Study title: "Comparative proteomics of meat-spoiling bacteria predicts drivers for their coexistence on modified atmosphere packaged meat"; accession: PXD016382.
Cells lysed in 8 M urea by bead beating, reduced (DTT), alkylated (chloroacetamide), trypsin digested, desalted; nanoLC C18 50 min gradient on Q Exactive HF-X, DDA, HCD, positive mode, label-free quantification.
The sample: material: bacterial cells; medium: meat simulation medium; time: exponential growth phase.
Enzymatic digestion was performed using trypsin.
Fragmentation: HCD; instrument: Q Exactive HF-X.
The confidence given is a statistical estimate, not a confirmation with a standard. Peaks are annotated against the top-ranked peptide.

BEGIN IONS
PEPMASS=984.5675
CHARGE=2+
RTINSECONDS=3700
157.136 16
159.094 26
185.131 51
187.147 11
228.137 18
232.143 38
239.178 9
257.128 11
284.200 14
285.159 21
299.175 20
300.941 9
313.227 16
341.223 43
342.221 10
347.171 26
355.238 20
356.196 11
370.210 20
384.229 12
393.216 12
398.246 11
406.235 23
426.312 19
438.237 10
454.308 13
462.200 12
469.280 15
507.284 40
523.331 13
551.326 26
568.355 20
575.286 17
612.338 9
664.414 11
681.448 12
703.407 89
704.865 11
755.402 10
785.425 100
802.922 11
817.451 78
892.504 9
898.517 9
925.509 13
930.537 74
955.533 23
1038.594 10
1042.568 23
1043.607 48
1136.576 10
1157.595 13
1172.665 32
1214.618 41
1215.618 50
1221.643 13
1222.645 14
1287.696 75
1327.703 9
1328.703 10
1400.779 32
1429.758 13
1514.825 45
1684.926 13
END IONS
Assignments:
mz,ion
406.24,y(4)
507.28,y(5)
703.41,y(7)
817.45,y(8)
930.54,y(9)
1172.67,y(11)
1287.70,y(12)
1400.78,y(13)
1514.83,y(14)
1684.93,y(16)
892.50,y(17)^2
185.13,b(2)
284.20,b(3)
341.22,b(4)
454.31,b(5)
568.36,b(6)
925.51,b(9)
1038.59,b(10)
551.33,b(6)-NH3
664.41,b(7)-NH3
157.14,a(2)
313.23,a(4)
426.31,a(5)
228.14,internal-LN
285.16,internal-GLN
384.23,internal-VGLN
398.25,internal-GLNL
What it could be:
1) IAVGLNLDEIINPVTGTTK: 99%
Mods: none
Formula: C87H150N22O29
Theoretical neutral mass: 1967.0939 Da
Matched intensity: 53%
Bond coverage: 13 of 18
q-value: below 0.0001